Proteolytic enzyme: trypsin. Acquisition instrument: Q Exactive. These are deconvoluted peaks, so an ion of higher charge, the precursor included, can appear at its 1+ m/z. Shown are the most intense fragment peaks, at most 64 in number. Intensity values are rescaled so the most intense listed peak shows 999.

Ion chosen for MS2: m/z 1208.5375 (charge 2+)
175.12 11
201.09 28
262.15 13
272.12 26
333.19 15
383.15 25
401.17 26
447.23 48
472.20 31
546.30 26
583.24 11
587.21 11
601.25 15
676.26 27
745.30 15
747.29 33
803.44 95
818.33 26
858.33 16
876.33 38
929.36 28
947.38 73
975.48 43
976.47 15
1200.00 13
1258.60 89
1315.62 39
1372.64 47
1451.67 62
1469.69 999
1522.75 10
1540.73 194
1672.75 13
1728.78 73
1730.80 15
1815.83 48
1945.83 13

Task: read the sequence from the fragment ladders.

The neutral mass calculated from the precursor m/z 1208.5375 and charge 2+ is 2415.060 Da.

y-ion series, C-terminus onward, starting at 19.018 (water plus a proton):
y1 175.12: +156.10 = R
y2 262.15: +87.03 = S
y3 333.19: +71.04 = A
y4 447.23: +114.04 = N
y5 546.30: +99.07 = V
y? 803.44: +257.14 = a gap consistent with E + K, or R + T
y? 975.48: +172.04 = a gap consistent with D + G
y? 1258.60: +283.12 = a gap consistent with P + W
y? 1315.62: +57.02 = G
y? 1372.64: +57.02 = G
y? 1469.69: +97.05 = P
y? 1540.73: +71.04 = A
y? 1728.78: +188.05 = a gap consistent with G + M
y? 1815.83: +87.05 = S
Step from the last y ion to MH+: 600.24 = unidentified residues

The b ladder begins at 1.007 (a proton) and is read from the N-terminus:
b2 201.09: +200.08 = a gap consistent with A + E
b3 272.12: +71.03 = A
b4 401.17: +129.05 = E
b5 472.20: +71.03 = A
b6 601.25: +129.05 = E
b8 745.30: +144.05 = a gap consistent with G + S
b9 876.33: +131.03 = M
b10 947.38: +71.05 = A

Between the cleavages of b 745.30 and y 1728.78, by the precursor mass: 57.01 = G

These singly charged ions give only part of the sequence: [gap 200.08]AEAESGMAPGG[gap 283.12][gap 172.04][gap 257.14]VNASR.

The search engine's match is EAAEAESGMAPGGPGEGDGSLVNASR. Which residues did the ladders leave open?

200.08 = EA (calculated 200.080)
283.12 = PGE (calculated 283.117)
172.04 = GD (calculated 172.048)
257.14 = GSL (calculated 257.138)
Calculated mass 2415.061 Da; observed 2415.060 Da.

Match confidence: firm, 99%
Peak labels: 175.12 is y1 | 262.15 is y2 | 333.19 is y3 | 447.23 is y4 | 546.30 is y5 | 803.44 is y8 | 975.48 is y10 | 1258.60 is y13 | 1315.62 is y14 | 1372.64 is y15 | 1469.69 is y16 | 1540.73 is y17 | 1728.78 is y19 | 1815.83 is y20 | 201.09 is b2 | 272.12 is b3 | 401.17 is b4 | 472.20 is b5 | 601.25 is b6 | 745.30 is b8 | 876.33 is b9 | 947.38 is b10 | 1451.67 is y16-H2O | 383.15 is b4-H2O | 583.24 is b6-H2O | 858.33 is b9-H2O | 929.36 is b10-H2O